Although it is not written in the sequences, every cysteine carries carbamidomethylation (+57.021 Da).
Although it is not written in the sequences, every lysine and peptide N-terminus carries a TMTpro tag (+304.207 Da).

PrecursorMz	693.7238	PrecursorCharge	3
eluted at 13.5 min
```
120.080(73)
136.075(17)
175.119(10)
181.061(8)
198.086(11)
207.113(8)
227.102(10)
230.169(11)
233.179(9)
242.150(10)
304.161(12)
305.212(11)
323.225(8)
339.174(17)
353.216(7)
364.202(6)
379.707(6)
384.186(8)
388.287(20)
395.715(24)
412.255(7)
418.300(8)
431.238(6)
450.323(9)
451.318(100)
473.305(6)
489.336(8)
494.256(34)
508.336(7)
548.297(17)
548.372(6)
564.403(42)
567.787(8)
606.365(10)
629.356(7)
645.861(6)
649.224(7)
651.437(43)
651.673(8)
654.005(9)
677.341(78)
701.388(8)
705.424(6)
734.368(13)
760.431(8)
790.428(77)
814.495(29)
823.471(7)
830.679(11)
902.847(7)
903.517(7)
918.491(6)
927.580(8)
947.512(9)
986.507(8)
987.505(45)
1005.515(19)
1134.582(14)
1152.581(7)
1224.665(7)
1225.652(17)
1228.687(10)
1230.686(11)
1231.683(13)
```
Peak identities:
- 451.32: y1+ +K
- 564.40: y2+ +L
- 651.44: y3+ +S
- 814.50: y4+ +Y
- 927.58: y5+ +I
- 548.30: b2+ +NE
- 677.34: b3+ +E
- 790.43: b4+ +I
- 918.49: b5+ +Q
- 1005.52: b6+ +S
- 1152.58: b7+ +F
- 987.51: b6-H2O+
- 1134.58: b7-H2O+
- 242.15: int(IQ)
- 120.08: immonium F
- 136.08: immonium Y
- 305.21: intact tag
Candidate peptides:
  NEEIQSFIYSLK (confidence 0.99)
Modified residues: only the fixed ones
Mass error: -2.4 ppm
Share of listed intensity explained: 56%
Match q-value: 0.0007
Protein match: Fibronectin type III and SPRY domain-containing protein 1 (FSD1, Q9BTV5)
Location: 19-30
Species: Homo sapiens
Stretches of unproven order: N1-E2

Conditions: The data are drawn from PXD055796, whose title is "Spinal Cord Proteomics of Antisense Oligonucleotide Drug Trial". Organism: Homo sapiens. Recorded for this sample: run type: fraction series; material: spinal cord tissue; extract: high-pH reversed-phase peptide fraction; fraction: 06. enzyme=trypsin. How were the spectra acquired? On Orbitrap Astral, using HCD.